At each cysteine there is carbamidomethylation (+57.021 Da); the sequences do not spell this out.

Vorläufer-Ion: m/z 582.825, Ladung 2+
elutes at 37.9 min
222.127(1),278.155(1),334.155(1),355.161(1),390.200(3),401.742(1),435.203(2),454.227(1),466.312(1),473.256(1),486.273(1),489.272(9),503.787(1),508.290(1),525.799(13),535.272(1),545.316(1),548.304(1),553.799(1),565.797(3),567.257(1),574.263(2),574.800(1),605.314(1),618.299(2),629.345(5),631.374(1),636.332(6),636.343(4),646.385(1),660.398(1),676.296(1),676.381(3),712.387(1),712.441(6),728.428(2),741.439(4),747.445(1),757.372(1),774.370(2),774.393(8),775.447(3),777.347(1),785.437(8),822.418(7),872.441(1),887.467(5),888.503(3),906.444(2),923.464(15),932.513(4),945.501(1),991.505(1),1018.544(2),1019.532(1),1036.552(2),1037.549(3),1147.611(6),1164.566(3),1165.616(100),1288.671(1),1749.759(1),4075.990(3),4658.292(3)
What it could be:
#1 KLTWFVNEK (confidence 0.99)
Molecular formula: C56H85N13O14; Share of listed intensity explained: 20%; Cleavages seen: 7 of 8; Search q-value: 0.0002; Measured neutral mass: 1163.635 Da; Residues whose order the peaks leave open: N7-E8
Matched peaks:
923.464: y7
489.272: y4
822.418: y6
636.332: y5
390.200: y3
775.447: b6
676.381: b5
1037.549: y8 M+1
1036.552: y8
1018.544: b8
906.444: y7-NH3
1019.532: y8-NH3

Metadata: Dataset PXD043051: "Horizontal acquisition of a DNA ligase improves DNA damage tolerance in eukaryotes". The sample analysed here came from Adineta vaga. Recorded for this sample: material: whole animal soluble protein extract. For digestion, trypsin was used. These spectra were measured on timsTOF Pro.